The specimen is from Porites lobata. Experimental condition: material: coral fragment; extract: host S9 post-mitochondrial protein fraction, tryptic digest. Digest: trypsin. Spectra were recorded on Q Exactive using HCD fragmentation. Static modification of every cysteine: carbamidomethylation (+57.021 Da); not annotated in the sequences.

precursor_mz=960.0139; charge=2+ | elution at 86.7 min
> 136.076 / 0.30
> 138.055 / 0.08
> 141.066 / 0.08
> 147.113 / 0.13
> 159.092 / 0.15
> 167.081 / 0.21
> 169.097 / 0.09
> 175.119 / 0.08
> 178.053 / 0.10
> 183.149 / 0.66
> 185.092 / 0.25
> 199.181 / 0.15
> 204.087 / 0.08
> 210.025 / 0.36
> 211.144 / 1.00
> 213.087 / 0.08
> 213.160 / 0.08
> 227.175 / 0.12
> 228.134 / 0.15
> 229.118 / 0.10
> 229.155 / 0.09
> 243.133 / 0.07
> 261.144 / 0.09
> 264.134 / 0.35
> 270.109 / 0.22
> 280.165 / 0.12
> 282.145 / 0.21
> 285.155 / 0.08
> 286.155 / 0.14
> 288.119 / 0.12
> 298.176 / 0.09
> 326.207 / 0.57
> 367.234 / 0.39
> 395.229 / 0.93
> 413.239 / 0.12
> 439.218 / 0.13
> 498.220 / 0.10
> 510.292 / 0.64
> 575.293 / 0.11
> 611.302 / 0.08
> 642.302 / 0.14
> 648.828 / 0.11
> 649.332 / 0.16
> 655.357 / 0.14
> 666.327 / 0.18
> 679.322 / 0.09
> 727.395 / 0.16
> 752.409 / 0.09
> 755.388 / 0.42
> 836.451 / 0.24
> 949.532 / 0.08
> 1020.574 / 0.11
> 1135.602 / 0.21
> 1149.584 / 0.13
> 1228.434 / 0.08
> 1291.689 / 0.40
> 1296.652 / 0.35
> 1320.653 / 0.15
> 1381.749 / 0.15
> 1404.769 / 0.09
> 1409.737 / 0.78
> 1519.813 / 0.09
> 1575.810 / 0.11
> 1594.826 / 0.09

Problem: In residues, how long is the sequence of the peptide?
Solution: Length: 18 residues.

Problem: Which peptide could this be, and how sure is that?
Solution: GTELNLGVDALGLNIYEK (confidence 0.99)

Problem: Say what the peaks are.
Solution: y1 = 147.113; y3 = 439.218; y7 = 836.451; y8 = 949.532; y9 = 1020.574; y10 = 1135.602; y12 = 1291.689; y13 = 1404.769; b3 = 288.119; b2-H2O = 141.066; b3-H2O = 270.109; b5-NH3 = 498.220; b6-NH3 = 611.302; imm Y = 136.076

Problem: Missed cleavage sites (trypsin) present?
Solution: There are none.

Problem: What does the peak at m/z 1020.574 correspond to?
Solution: The ion y9 gives the peak at m/z 1020.574; it corresponds to the last 9 residues (ALGLNIYEK), charge 1+.

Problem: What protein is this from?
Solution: FERM domain-containing protein (PLOB_00032309, A0ABN8NYM4), residues 211 to 228.